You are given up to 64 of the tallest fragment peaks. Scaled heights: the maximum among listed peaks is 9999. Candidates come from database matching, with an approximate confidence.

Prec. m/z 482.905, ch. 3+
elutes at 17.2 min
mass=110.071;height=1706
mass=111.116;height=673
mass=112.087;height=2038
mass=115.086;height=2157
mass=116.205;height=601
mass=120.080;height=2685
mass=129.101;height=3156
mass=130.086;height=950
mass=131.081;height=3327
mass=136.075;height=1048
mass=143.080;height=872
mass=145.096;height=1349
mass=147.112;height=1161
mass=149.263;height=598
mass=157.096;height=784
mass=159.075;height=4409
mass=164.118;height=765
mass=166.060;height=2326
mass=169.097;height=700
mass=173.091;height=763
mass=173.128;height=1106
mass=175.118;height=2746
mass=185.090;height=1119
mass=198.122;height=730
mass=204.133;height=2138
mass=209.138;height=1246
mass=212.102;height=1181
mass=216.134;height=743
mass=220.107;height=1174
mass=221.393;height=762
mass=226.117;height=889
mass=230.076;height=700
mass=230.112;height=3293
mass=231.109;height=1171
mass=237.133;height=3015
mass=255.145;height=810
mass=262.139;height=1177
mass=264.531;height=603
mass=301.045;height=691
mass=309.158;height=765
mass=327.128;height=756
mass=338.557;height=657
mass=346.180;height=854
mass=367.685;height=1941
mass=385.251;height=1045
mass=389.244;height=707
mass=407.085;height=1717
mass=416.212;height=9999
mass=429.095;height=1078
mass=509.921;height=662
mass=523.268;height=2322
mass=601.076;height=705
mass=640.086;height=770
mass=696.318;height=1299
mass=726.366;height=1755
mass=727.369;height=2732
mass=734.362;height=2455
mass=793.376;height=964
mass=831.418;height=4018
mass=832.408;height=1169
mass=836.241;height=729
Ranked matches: {"SAAADSIPPNPHGGR": 0.90}
Modified residues: none
Formula: C60H95N21O21
Monoisotopic mass: 1445.7011 Da
Bond coverage: 6 of 14
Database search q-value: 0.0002
Source protein: Right handed beta helix domain-containing protein (NITMOv2_0314, A0A0K2G816)
Residues: 2-16
Species: Nitrospira moscoviensis
Neutral mass: 1445.693 Da
Identified fragments:
imm(H): 110.071
imm(R-NH3): 112.087
a2: 131.081
b2: 159.075
y1: 175.118
b3-H2O: 212.102
b3: 230.112
y5^2: 262.139
y7^2: 367.685
y8^2: 416.212
y5: 523.268
y7: 734.362
y8: 831.418

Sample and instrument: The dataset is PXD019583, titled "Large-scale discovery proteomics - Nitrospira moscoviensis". Source species: Nitrospira moscoviensis. Conditions of this sample: run type: fraction series; strain: M-1; genome: NZ_CP011801.1; material: cells; medium: NOB mineral salts medium with nitrite; setting: membrane bioreactor, steady state; extract: soluble protein fraction, high pH reversed-phase fractionated; fraction: high pH fraction 2. The protease here was trypsin. The data come from Q Exactive.